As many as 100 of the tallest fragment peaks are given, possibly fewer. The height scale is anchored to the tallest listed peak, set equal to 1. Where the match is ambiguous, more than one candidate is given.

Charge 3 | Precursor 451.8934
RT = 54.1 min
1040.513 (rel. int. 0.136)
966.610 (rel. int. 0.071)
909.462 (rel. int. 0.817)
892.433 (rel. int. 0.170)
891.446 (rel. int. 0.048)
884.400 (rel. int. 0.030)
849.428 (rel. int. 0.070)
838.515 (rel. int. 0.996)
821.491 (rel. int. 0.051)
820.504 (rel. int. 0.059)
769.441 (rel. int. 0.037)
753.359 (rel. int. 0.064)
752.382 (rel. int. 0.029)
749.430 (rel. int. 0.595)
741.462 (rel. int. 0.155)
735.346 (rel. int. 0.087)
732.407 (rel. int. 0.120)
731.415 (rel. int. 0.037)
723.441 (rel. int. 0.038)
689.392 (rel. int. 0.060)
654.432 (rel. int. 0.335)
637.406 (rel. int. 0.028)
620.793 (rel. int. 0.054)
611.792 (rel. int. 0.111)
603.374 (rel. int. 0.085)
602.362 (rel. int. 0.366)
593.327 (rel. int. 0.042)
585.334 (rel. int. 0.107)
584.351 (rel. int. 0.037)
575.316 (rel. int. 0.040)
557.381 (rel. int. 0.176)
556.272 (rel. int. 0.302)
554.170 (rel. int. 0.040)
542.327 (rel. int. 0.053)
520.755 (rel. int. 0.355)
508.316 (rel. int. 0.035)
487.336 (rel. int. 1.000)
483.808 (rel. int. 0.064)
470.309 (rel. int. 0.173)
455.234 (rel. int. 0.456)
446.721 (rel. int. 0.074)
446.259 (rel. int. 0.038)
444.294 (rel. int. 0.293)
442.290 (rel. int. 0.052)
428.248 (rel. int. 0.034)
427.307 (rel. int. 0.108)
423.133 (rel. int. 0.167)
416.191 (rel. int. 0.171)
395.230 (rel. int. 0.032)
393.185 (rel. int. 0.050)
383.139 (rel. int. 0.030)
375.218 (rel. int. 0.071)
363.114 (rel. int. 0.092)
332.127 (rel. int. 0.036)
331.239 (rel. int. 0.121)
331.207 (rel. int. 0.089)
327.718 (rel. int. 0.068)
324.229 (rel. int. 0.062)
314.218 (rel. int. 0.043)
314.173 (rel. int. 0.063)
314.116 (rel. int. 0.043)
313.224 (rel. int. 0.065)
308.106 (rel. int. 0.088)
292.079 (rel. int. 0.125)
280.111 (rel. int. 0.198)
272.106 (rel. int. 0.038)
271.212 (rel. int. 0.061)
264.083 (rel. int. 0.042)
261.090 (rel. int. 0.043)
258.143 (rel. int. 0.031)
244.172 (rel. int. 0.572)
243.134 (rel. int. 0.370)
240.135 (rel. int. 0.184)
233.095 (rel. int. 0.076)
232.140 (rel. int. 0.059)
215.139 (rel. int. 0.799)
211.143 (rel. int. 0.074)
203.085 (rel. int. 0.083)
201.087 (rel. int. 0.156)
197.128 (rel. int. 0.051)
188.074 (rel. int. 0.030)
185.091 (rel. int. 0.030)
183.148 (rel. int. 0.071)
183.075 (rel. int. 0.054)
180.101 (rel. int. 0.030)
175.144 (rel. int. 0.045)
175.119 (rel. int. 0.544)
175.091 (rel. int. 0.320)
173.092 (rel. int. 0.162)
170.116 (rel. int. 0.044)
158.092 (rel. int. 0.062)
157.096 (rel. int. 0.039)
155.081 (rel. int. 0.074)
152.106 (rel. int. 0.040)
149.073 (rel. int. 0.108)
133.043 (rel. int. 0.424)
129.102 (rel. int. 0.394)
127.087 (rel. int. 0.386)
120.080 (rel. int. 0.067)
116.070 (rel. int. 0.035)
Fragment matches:
| m/z | ion |
|---|---|
| 120.080 | Imm-F |
| 129.102 | internal-GV-CO |
| 133.043 | Imm-C(cam) |
| 157.096 | internal-GV |
| 158.092 | y1-NH3+ |
| 173.092 | internal-EA-CO |
| 175.091 | internal-AM-CO |
| 175.119 | y1+ |
| 183.075 | internal-EA-H2O |
| 201.087 | internal-EA |
| 203.085 | internal-AM |
| 215.139 | a2+ |
| 243.134 | b2+ |
| 244.172 | y4++ |
| 264.083 | internal-MC(cam)-CO |
| 280.111 | internal-C(cam)F-CO |
| 292.079 | internal-MC(cam) |
| 308.106 | internal-C(cam)F |
| 313.224 | internal-GVK(me2) |
| 314.116 | internal-EAM-H2O |
| 314.173 | b3+ |
| 314.218 | y2-NH3+ |
| 332.127 | internal-EAM |
| 363.114 | internal-AMC(cam) |
| 375.218 | y6++ |
| 423.133 | internal-C(cam)FD |
| 428.248 | internal-DGVK(me2) |
| 446.721 | y7-NH3++ |
| 455.234 | y7++ |
| 470.309 | y4-NH3+ |
| 487.336 | y4+ |
| 520.755 | y8++ |
| 554.170 | internal-MC(cam)FD |
| 556.272 | y9++ |
| 584.351 | y5-H2O+ |
| 585.334 | y5-NH3+ |
| 602.362 | y5+ |
| 611.792 | y10-H2O++ |
| 620.793 | y10++ |
| 731.415 | y6-H2O+ |
| 732.407 | y6-NH3+ |
| 749.430 | y6+ |
| 891.446 | y7-H2O+ |
| 892.433 | y7-NH3+ |
| 909.462 | y7+ |
| 1040.513 | y8+ |
Proposed peptide: LEAMC(cam)FDGVK(me2)R
Conf.: probable
Error: +0.2 ppm; Intensity explained: 66%; Backbone bonds with an ion: 8 of 10; Residues whose order the peaks leave open: G8-K10

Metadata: Species of origin: Mus musculus. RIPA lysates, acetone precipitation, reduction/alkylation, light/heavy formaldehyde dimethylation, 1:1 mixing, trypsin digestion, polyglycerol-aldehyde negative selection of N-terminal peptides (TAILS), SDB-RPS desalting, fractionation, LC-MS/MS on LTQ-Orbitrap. Sample details: strain: C57BL/6; material: primary cortical neurons (embryonic, 7 days in vitro); medium: neurobasal medium with B27; extract: N-terminal peptide enrichment (TAILS); fraction: fraction 2. For digestion, trypsin was used. Which instrument and fragmentation? LTQ Orbitrap and HCD.